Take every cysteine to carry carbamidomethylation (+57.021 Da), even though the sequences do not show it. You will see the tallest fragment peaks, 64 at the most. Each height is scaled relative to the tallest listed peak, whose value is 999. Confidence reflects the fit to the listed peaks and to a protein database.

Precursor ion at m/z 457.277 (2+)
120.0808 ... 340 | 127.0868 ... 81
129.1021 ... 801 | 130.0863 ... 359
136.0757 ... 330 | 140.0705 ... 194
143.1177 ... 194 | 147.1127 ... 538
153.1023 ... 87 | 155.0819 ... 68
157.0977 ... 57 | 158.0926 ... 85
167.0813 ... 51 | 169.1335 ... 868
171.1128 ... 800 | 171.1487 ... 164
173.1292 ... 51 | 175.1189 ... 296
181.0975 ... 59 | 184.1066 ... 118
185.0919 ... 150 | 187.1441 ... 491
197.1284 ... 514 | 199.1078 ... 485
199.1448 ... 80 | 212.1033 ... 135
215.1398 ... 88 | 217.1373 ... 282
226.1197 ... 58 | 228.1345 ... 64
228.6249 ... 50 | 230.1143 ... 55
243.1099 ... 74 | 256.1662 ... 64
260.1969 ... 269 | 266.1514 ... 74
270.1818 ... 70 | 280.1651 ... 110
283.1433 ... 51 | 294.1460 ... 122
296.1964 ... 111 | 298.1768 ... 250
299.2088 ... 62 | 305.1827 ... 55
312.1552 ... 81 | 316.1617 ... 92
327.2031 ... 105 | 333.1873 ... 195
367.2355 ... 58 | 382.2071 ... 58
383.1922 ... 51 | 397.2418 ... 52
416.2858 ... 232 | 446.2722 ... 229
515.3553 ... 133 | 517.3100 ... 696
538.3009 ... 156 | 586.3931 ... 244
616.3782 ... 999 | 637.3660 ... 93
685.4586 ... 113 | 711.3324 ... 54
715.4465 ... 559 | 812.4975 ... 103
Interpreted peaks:
y1 +R: 175.1189
y3 +GT: 333.1873
y4 +L: 446.2722
y5 +A: 517.3100
y6 +V: 616.3782
y7 +V: 715.4465
y8 +P: 812.4975
b2 +TP: 199.1078
b3 +V: 298.1768
b4 +V: 397.2418
y1-NH3: 158.0926
y3-NH3: 316.1617
b2-H2O: 181.0975
b3-H2O: 280.1651
a2: 171.1128
a3: 270.1818
int(PVV): 296.1964
int(PVVA): 367.2355
Best hit: TPVVALGTR, probability 99%
Elemental formula: C40H72N12O12
Matched intensity: 39%
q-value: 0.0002
Order not fixed by the main ion series: G7-T8

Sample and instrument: Proteolysis: trypsin. Run on Q Exactive HF, fragmented with HCD.